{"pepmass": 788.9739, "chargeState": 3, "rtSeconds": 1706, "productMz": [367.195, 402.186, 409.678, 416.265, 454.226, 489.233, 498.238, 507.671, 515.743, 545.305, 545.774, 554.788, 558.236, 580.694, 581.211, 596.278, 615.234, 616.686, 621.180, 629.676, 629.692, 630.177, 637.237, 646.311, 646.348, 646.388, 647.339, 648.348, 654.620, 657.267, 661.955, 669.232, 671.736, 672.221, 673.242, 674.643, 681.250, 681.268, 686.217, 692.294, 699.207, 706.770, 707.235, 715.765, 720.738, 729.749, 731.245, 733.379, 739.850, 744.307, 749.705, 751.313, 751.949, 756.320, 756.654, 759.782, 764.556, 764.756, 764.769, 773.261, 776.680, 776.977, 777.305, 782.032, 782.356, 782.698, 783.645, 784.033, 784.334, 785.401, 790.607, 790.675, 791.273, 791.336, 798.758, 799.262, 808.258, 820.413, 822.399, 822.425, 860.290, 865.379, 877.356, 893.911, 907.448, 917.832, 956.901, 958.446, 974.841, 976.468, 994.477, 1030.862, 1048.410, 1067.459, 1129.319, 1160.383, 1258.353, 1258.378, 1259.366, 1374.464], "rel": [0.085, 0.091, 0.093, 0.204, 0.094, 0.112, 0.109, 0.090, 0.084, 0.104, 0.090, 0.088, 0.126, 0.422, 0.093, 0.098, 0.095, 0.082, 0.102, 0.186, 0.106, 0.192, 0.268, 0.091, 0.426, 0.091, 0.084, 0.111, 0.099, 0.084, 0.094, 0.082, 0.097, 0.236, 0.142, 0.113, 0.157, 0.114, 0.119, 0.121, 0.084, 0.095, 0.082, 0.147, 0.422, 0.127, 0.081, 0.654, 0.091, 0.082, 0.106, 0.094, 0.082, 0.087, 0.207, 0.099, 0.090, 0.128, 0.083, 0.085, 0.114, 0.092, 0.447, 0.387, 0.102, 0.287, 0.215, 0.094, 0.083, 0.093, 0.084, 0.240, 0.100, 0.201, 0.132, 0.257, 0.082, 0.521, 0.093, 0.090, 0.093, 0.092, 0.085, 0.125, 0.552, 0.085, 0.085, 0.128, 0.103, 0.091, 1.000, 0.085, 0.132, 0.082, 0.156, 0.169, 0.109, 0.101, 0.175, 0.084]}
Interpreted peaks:
416.265	y3
545.305	y4
646.348	y5
733.379	y6
367.195	y6 2+
820.413	y7
907.448	y8
454.226	y8 2+
994.477	y9
1129.319	b9
1258.378	b10
629.692	b10 2+
686.217	b11 2+
729.749	b12 2+
773.261	b13 2+
860.290	b15 2+
976.468	y9-H2O
489.233	y9-NH3 2+
545.774	y10-NH3 2+
692.294	b6-H3PO4
1160.383	b10-H3PO4
580.694	b10-H3PO4 2+
621.180	b10-NH3 2+
637.237	b11-H3PO4 2+
720.738	b12-H2O 2+
764.756	b13-NH3 2+
808.258	b14-NH3 2+
1030.862	b18-NH3 2+
756.320	precursor-H3PO4 3+
756.654	precursor-H3PO4 3+ iso1
Top hit: IHQDS[+79.9663]ES[+79.9663]GDELSSSSTEQIR
P(correct): 0.99
Alternative assignments: n/a
Modifications: phosphorylation on S5 and phosphorylation on S7
Monoisotopic mass: 2363.9156 Da
Error: -6.6 ppm
Backbone bonds with an ion: 9 of 19
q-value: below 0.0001
Protein: Rho GTPase-activating protein 12 (ARHGAP12, Q8IWW6)
Residues: 209-228
Organism: Homo sapiens

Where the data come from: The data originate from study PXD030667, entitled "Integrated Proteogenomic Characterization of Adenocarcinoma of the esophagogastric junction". The analysed material came from Homo sapiens. Digest: trypsin. Acquired on autoflex.